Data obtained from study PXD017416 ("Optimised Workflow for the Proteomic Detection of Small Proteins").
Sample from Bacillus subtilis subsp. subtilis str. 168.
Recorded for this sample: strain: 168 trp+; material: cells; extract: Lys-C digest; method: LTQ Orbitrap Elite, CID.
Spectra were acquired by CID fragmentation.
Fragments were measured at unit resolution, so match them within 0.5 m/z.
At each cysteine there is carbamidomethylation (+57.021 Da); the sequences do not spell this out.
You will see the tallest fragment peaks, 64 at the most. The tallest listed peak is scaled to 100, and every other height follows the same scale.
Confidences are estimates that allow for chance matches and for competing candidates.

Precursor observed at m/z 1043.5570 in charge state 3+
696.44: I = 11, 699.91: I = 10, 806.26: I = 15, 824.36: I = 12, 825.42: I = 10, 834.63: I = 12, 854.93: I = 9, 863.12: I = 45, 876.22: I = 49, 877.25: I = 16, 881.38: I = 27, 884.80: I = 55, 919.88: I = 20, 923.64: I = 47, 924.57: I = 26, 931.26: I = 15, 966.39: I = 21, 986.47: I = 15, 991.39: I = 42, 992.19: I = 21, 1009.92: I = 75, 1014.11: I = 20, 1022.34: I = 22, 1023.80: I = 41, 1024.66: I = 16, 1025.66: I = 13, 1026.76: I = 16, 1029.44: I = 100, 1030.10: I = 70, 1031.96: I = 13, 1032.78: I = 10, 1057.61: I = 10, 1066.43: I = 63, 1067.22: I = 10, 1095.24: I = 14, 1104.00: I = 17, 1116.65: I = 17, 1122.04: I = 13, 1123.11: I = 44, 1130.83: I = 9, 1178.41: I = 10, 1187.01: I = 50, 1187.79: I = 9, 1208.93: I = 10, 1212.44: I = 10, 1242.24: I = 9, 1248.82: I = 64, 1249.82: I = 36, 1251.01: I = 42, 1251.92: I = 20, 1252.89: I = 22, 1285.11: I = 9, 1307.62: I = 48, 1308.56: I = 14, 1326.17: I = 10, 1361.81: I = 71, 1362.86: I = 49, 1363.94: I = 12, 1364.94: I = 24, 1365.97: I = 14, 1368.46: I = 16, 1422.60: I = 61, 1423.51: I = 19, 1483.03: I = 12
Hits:
1. [+43.0058]-NKDDLQQIISAVRGADLPIDVQFINFR	low, 60%
2. NK[+43.0058]DDLQQIISAVRGADLPIDVQFINFR	very low, 25%
3. something unlisted	very low, 15%
Too few site-determining ions to place the modification firmly.
Observed mass: 3127.649 Da
Fragment assignments under the best match:
696.44: I = 11 y5, 699.91: I = 10 unknown, 806.26: I = 15 unknown, 824.36: I = 12 y6, 825.42: I = 10 unknown, 834.63: I = 12 unknown, 854.93: I = 9 unknown, 863.12: I = 45 unknown, 876.22: I = 49 unknown, 877.25: I = 16 unknown, 881.38: I = 27 y15^2, 884.80: I = 55 b16^2, 919.88: I = 20 unknown, 923.64: I = 47 y7, 924.57: I = 26 y7 iso1, 931.26: I = 15 unknown, 966.39: I = 21 y17^2, 986.47: I = 15 unknown, 991.39: I = 42 y26^3, 992.19: I = 21 unknown, 1009.92: I = 75 y18^2, 1014.11: I = 20 unknown, 1022.34: I = 22 unknown, 1023.80: I = 41 unknown, 1024.66: I = 16 unknown, 1025.66: I = 13 unknown, 1026.76: I = 16 unknown, 1029.44: I = 100 unknown, 1030.10: I = 70 unknown, 1031.96: I = 13 unknown, 1032.78: I = 10 unknown, 1057.61: I = 10 unknown, 1066.43: I = 63 y19^2, 1067.22: I = 10 unknown, 1095.24: I = 14 unknown, 1104.00: I = 17 b20^2, 1116.65: I = 17 unknown, 1122.04: I = 13 unknown, 1123.11: I = 44 y20^2, 1130.83: I = 9 unknown, 1178.41: I = 10 unknown, 1187.01: I = 50 y21^2, 1187.79: I = 9 unknown, 1208.93: I = 10 unknown, 1212.44: I = 10 unknown, 1242.24: I = 9 unknown, 1248.82: I = 64 y10, 1249.82: I = 36 y10 iso1, 1251.01: I = 42 y22^2, 1251.92: I = 20 unknown, 1252.89: I = 22 unknown, 1285.11: I = 9 unknown, 1307.62: I = 48 y23^2, 1308.56: I = 14 unknown, 1326.17: I = 10 unknown, 1361.81: I = 71 y11, 1362.86: I = 49 y11 iso1, 1363.94: I = 12 unknown, 1364.94: I = 24 y24^2, 1365.97: I = 14 unknown, 1368.46: I = 16 unknown, 1422.60: I = 61 y25^2, 1423.51: I = 19 unknown, 1483.03: I = 12 unknown